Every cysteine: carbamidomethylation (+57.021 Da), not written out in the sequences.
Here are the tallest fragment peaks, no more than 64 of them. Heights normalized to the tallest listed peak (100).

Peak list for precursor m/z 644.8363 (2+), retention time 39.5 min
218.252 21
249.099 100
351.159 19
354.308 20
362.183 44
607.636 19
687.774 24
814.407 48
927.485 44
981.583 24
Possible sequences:
  (pyro)-QHIIVEEQGPR (highly likely, 90%)
Modified residues: cyclisation to pyroglutamate on the N-terminus
Molecular formula: C56H89N17O18
Error: +0.7 ppm
Protein match: Transcription factor BYE1 (KXV57_009613, A0A9P8SR79)
Protein positions: 409-419
Organism: Aspergillus fumigatus
What each peak is:
218.252 21 unknown
249.099 100 b2
351.159 19 unknown
354.308 20 unknown
362.183 44 b3
607.636 19 unknown
687.774 24 unknown
814.407 48 y7
927.485 44 y8
981.583 24 unknown

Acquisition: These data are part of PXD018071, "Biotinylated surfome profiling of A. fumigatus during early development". This sample is of Aspergillus fumigatus CEA10 origin. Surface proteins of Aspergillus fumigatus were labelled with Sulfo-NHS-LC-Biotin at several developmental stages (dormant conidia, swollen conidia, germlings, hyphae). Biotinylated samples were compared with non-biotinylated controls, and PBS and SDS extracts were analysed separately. Conditions of this sample: strain: CEA10; extract: SDS buffer extract. The protease used was trypsin. Instrument used: Q Exactive HF.